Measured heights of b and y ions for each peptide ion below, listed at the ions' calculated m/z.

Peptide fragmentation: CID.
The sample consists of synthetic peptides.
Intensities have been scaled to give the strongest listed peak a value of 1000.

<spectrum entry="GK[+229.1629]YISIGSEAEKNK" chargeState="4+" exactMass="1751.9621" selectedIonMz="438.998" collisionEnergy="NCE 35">
<x>130.42 147.11 173.44 195.13 197.11 208.15 240.13 259.65 261.16 269.14 288.15 289.68 295.17 325.84 346.22 354.85 359.69 389.25 392.55 415.29 431.72 446.28 446.90 474.79 488.26 498.28 518.29 531.77 536.29 565.99 578.35 582.83 588.32 589.33 618.35 669.85 682.87 691.43 718.37 746.91 805.41 862.43</x>
<rel>30 30 90 10 10 20 30 30 70 10 20 90 220 30 270 70 30 120 70 370 310 70 30 70 340 50 210 1000 160 130 150 260 200 180 70 50 40 50 30 70 10 80</rel>
<ion>"y3+++" "y1" "y4+++" "y3++" "y5+++" "b2++" "y6+++" "y4++" "y2" "y7+++" "y8+++" "b3++" "y5++" "y9+++" "b4++" "y10+++" "y6++" "y3" "y11+++" "b2" "y8++" "b6++" "y12+++" "b7++" "y9++" "b12+++" "y4" "y10++" "b13+++" "y13+++" "b3" "b9++" "y11++" "y5" "b10++" "y12++" "b11++" "b4" "y6" "b12++" "y7" "y8"</ion>
</spectrum>

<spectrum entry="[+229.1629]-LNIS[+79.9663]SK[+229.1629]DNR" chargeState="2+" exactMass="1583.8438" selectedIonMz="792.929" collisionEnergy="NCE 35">
<x>289.16 343.25 381.23 404.19 424.74 457.30 508.24 564.78 570.38 591.34 621.81 737.38 761.45 848.48 1015.48 1128.56 1181.67 1242.60 1296.70 1410.74</x>
<rel>820 110 40 90 40 200 50 160 220 60 120 150 1000 590 100 60 110 60 610 110</rel>
<ion>"y2" "b1" "y4++" "y3" "y5++" "b2" "y6++" "y7++" "b3" "b6++" "y8++" "b4" "y4" "y5" "y6" "y7" "b6" "y8" "b7" "b8"</ion>
</spectrum>

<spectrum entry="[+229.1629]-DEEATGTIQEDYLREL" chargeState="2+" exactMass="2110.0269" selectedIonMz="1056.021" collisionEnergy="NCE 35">
<x>345.20 417.25 474.24 530.33 533.26 603.28 640.33 668.84 674.32 693.39 719.36 754.88 775.37 808.42 819.40 832.39 883.93 925.95 933.44 937.46 990.47 1046.52 1065.52 1174.58 1178.61 1279.65 1303.62 1336.67 1418.65 1437.72 1508.76 1581.71 1637.80 1694.80 1766.84</x>
<rel>155 48 155 48 12 298 36 36 238 1000 24 71 190 262 36 179 83 821 250 95 762 238 71 131 119 95 167 250 726 167 262 60 107 60 131</rel>
<ion>"b1" "y3" "b2" "y4" "y8++" "b3" "y10++" "y11++" "b4" "y5" "y12++" "y13++" "b5" "y6" "y14++" "b6" "y15++" "b14++" "b7" "y7" "b15++" "b8" "y8" "b9" "y9" "y10" "b10" "y11" "b11" "y12" "y13" "b12" "y14" "b13" "y15"</ion>
</spectrum>

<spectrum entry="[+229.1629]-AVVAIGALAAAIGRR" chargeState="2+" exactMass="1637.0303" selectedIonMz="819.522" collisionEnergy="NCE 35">
<x>301.21 331.22 357.72 400.28 414.26 499.34 501.33 570.38 572.36 619.89 643.40 669.42 683.47 714.44 732.47 740.49 898.56 924.61 955.58 995.65 1066.68 1068.66 1137.72 1139.70 1238.77 1250.80 1307.82 1337.84 1463.93</x>
<rel>268 73 24 415 24 439 219 805 122 73 73 244 659 415 927 415 98 219 293 268 195 146 268 219 146 171 73 146 1000</rel>
<ion>"b1" "y2" "y7++" "b2" "y8++" "b3" "y4" "b4" "y5" "y13++" "y6" "y14++" "b5" "y7" "b14++" "b6" "y9" "b8" "y10" "b9" "b10" "y11" "b11" "y12" "y13" "b12" "b13" "y14" "b14"</ion>
</spectrum>

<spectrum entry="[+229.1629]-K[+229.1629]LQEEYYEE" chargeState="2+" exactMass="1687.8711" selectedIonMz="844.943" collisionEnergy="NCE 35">
<x>440.17 479.31 543.83 587.43 603.23 625.36 700.51 706.89 771.42 828.57 957.61 1086.66 1249.72 1412.78</x>
<rel>10 140 410 50 20 780 30 630 1000 50 40 90 80 30</rel>
<ion>"y3" "b4++" "b5++" "b1" "y4" "b6++" "b2" "b7++" "b8++" "b3" "b4" "b5" "b6" "b7"</ion>
</spectrum>

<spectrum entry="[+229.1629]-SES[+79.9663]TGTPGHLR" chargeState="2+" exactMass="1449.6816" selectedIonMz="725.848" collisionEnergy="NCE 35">
<x>288.20 290.17 317.20 369.21 419.73 425.26 446.24 482.28 567.75 579.34 582.25 613.24 638.79 680.38 714.29 737.41 771.31 838.45 872.36 969.41 1005.45 1026.43 1163.49 1276.58</x>
<rel>26 26 38 103 423 924 141 51 51 1000 51 64 115 385 26 128 38 359 77 26 64 51 26 77</rel>
<ion>"y2" "y5++" "b1" "y7++" "y8++" "y3" "b2" "y4" "y10++" "y5" "b9++" "b3" "b10++" "y6" "b4" "y7" "b5" "y8" "b6" "b7" "y9" "b8" "b9" "b10"</ion>
</spectrum>

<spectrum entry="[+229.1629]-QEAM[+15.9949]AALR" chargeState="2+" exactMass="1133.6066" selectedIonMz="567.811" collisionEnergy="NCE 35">
<x>175.12 215.64 288.20 289.16 324.68 358.23 359.24 389.20 430.28 487.27 558.31 577.31 648.35 705.34 776.38 777.39 847.42 960.50</x>
<rel>125 4 20 12 12 178 61 142 69 405 1000 12 259 69 89 178 223 279</rel>
<ion>"y1" "y4++" "y2" "y5++" "y6++" "b1" "y3" "y7++" "y4" "b2" "b3" "y5" "y6" "b4" "b5" "y7" "b6" "b7"</ion>
</spectrum>

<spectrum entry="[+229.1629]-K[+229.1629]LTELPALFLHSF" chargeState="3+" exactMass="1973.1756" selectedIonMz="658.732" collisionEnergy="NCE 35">
<x>350.76 390.18 401.28 465.80 466.26 503.26 522.80 570.87 606.39 637.84 650.33 662.93 736.47 793.01 861.54 931.50 1043.69 1044.59</x>
<rel>11 92 34 138 23 11 207 23 322 23 11 287 1000 851 11 46 46 34</rel>
<ion>"b2++" "y3" "b3++" "b4++" "y8++" "y4" "y9++" "b6++" "b7++" "y11++" "y5" "b8++" "b9++" "b10++" "b11++" "y8" "b5" "y9"</ion>
</spectrum>

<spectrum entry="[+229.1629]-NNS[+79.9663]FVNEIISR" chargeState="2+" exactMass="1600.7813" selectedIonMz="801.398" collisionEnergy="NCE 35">
<x>262.15 344.21 375.24 415.74 458.26 488.32 489.27 572.77 617.36 625.25 629.79 731.40 772.32 830.47 871.39 977.54 985.43 1114.48 1144.54 1227.56 1258.58 1340.64 1427.68</x>
<rel>70 130 80 20 190 360 180 10 130 30 40 340 190 190 250 1000 110 230 110 240 220 110 60</rel>
<ion>"y2" "b1" "y3" "y7++" "b2" "y4" "y8++" "y9++" "y5" "b3" "y10++" "y6" "b4" "y7" "b5" "y8" "b6" "b7" "y9" "b8" "y10" "b9" "b10"</ion>
</spectrum>

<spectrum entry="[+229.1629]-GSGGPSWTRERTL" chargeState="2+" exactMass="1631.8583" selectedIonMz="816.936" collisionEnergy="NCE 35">
<x>287.19 374.22 388.22 389.25 431.25 488.27 518.29 524.78 558.29 573.31 585.32 601.82 622.81 630.33 672.35 673.84 674.39 700.87 751.39 775.44 858.43 959.48 961.52 1048.55 1115.58 1145.61 1244.62 1259.65</x>
<rel>28 42 28 208 56 125 139 28 139 83 56 97 125 792 139 125 111 722 1000 139 97 97 42 28 97 56 292 14</rel>
<ion>"b1" "b2" "y6++" "y3" "b3" "b4" "y4" "y8++" "b9++" "y9++" "b5" "y10++" "b10++" "y11++" "b6" "y12++" "y5" "b11++" "b12++" "y6" "b7" "b8" "y7" "y8" "b9" "y9" "b10" "y11"</ion>
</spectrum>

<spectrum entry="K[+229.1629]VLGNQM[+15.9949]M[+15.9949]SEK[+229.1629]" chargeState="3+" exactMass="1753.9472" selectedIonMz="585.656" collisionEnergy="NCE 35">
<x>229.17 370.20 371.24 376.28 435.27 443.71 457.33 505.32 507.74 508.79 564.76 570.42 592.35 593.28 625.83 627.44 649.82 690.35 699.35 739.39 741.48 869.54 886.42 1014.48 1016.58</x>
<rel>24 84 24 518 181 398 169 277 385 325 1000 530 229 84 145 108 145 374 36 205 229 157 108 24 72</rel>
<ion>"b2++" "y4++" "b5++" "y1" "b6++" "y5++" "b2" "y2" "y6++" "b7++" "y7++" "b3" "y3" "y8++" "b9++" "b4" "y9++" "b10++" "y10++" "y4" "b5" "b6" "y5" "y6" "b7"</ion>
</spectrum>

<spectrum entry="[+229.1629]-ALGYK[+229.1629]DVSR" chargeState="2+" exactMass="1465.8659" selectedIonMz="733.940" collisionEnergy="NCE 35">
<x>262.15 301.21 361.22 414.29 471.31 476.25 496.32 498.79 527.30 553.83 583.84 603.37 634.38 646.88 833.50 991.63 996.57 1053.59 1106.66 1166.67 1205.73 1292.76</x>
<rel>90 150 550 120 80 70 30 20 50 450 100 170 40 190 50 100 50 250 1000 170 30 150</rel>
<ion>"y2" "b1" "y3" "b2" "b3" "y4" "b5++" "y6++" "y7++" "b6++" "y8++" "b7++" "b4" "b8++" "y5" "b5" "y6" "y7" "b6" "y8" "b7" "b8"</ion>
</spectrum>